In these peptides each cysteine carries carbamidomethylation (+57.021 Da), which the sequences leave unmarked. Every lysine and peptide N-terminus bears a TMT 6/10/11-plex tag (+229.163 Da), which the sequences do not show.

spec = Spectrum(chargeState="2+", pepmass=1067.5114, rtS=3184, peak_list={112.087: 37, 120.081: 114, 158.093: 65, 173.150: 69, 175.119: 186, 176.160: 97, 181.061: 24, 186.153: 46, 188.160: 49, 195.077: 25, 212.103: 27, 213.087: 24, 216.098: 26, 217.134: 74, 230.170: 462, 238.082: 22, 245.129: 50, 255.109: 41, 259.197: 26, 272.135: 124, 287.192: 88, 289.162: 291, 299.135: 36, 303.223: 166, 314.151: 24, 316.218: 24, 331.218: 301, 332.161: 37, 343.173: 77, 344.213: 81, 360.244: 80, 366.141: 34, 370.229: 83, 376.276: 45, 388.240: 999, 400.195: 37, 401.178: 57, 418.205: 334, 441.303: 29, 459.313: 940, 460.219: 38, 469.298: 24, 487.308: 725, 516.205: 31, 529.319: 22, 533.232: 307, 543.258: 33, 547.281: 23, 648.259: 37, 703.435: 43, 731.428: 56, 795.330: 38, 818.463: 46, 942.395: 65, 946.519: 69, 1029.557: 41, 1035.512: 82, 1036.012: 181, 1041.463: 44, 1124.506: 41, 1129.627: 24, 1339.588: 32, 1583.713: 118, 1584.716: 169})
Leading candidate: TGVPFSQM(ox)VFFDDENR
Reliability: firm, 99%
Modified residues: oxidation on M8
Molecular formula: C92[13C]4H141N22[15N]O30S
Error: +2.0 ppm
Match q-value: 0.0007
Organism: Mus musculus
Precursor neutral mass: 2133.008 Da
Order taken from the database: P4-F5
Marked peaks: 112.087: immonium R-NH3 | 120.081: immonium F | 158.093: y1-NH3 | 175.119: y1 | 216.098: int(SQ) | 217.134: int(PF-CO) | 230.170: tag ion | 245.129: int(PF) | 272.135: y2-NH3 | 289.162: y2 | 303.223: a1 | 314.151: int(PFS-H2O) | 331.218: b1 | 332.161: int(PFS) | 360.244: a2 | 370.229: b2-H2O | 388.240: b2 | 400.195: y3-H2O | 401.178: y3-NH3 | 418.205: y3 | 459.313: a3 | 460.219: int(PFSQ) | 469.298: b3-H2O | 487.308: b3 | 516.205: y4-NH3 | 533.232: y4 | 648.259: y5 | 703.435: a5 | 731.428: b5 | 795.330: y6 | 818.463: b6 | 942.395: y7 | 946.519: b7 | 1029.557: b8-CH4SO | 1035.512: precursor-CH4SO++ | 1036.012: precursor-CH4SO++ 13C | 1041.463: y8 | 1124.506: y9-CH4SO | 1339.588: y11-CH4SO | 1583.713: y13-CH4SO | 1584.716: y13-CH4SO 13C

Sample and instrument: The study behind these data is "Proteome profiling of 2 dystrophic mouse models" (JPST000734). In terms of species, the sample is from Mus musculus. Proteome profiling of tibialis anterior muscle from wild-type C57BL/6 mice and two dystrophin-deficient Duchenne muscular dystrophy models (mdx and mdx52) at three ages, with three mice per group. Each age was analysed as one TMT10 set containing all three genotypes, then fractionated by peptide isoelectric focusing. Digested with trypsin. Spectra from Q Exactive, fragmentation method HCD.